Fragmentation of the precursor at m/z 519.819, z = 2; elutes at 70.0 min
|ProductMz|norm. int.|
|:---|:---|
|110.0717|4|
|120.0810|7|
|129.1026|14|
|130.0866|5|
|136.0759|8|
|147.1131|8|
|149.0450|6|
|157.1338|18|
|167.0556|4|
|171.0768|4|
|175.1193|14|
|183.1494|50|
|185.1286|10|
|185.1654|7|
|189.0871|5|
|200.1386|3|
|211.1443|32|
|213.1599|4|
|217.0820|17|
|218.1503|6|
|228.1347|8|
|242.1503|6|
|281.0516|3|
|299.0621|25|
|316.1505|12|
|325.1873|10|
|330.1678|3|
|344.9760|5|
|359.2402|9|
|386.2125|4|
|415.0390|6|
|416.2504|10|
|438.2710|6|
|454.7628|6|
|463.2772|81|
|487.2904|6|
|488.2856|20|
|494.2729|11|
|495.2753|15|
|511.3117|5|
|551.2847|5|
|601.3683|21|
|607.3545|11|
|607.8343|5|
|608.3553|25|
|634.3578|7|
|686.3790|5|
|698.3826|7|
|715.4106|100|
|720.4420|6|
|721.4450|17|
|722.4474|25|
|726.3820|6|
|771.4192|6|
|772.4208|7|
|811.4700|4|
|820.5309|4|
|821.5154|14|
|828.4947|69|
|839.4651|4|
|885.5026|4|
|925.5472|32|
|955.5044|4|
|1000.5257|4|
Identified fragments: 175.1193 y(1), 359.2402 y(3), 488.2856 y(4), 601.3683 y(5), 715.4106 y(6), 828.4947 y(7), 925.5472 y(8), 463.2772 y(8)^2, 211.1443 b(2), 438.2710 b(4), 698.3826 y(6)-NH3, 811.4700 y(7)-NH3, 454.7628 y(8)-NH3^2, 183.1494 a(2), 511.3117 parent-NH3^2, 200.1386 int(IN-CO), 228.1347 int(IN), 325.1873 int(PIN)
ID: LPINLEAIR
How sure: 99%
Other candidates: none close
Modifications: none
Molecular formula: C47H83N13O13
Explained intensity: 55%
Bond coverage: 7 of 8
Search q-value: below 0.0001
Neutral mass: 1037.623 Da
Residues the ladder does not order: A7-I8
Probable co-eluting peptide: LAGVLTDIHFAPTAK (3+), giving 147.1131 y(1), 185.1286 b(2), 218.1503 y(2), 242.1503 b(3), 416.2504 y(4), 487.2904 y(5), 634.3578 y(6), 771.4192 y(7)

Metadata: Organism(s): Moorella thermoacetica ATCC 39073. The protease here was trypsin. These are HCD spectra acquired on Orbitrap Fusion Lumos.